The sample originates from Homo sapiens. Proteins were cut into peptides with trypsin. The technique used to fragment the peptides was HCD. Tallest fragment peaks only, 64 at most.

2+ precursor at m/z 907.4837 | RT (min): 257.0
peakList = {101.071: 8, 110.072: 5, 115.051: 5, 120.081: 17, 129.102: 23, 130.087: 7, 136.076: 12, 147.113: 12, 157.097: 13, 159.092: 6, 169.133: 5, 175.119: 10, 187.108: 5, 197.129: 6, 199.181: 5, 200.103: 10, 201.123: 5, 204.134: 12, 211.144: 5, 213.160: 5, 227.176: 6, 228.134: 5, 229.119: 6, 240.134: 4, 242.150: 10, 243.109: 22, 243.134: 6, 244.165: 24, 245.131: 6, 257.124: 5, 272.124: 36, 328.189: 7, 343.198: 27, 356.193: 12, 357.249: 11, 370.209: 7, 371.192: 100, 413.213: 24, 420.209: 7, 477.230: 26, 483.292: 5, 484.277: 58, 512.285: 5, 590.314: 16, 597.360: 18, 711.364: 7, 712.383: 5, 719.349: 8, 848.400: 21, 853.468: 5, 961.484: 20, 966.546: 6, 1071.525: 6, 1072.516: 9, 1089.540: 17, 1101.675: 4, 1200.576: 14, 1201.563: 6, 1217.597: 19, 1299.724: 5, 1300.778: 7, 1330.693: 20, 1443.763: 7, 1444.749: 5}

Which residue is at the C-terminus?
Lysine (K).

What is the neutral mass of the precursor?
Evaluating 2 × (m/z − 1.00728) gives 1812.953 Da.

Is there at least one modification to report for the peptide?
Yes, record carbamylation on the N-terminus.

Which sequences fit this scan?
- [+43.0058]-IDVLLQQIEELGSEGK, confident

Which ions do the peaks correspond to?
101.071 immonium Q, 129.102 a1, 130.087 y1-NH3, 147.113 y1, 157.097 b1, 187.108 y2-NH3, 199.181 internal LL-CO, 204.134 y2, 213.160 internal VL, 227.176 internal LL, 242.150 internal LQ, 243.134 internal IE, 257.124 internal QQ, 272.124 b2, 328.189 internal DVL, 343.198 a3, 370.209 internal LQQ, 371.192 b3, 420.209 y4, 477.230 y5, 483.292 internal LLQQ, 484.277 b4, 590.314 y6, 597.360 b5, 848.400 y8, 961.484 y9, 1071.525 y10-H2O, 1072.516 y10-NH3, 1089.540 y10, 1200.576 y11-NH3, 1217.597 y11, 1330.693 y12, 1443.763 y13

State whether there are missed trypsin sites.
Count: 0.

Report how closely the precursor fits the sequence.
m/z (calc) = 907.4807; error = +3.3 ppm.

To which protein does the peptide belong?
Luc7-like protein 3 (LUC7L3, O95232), residues 136 to 151.

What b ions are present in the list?
b1, b2, b3, b4 and b5.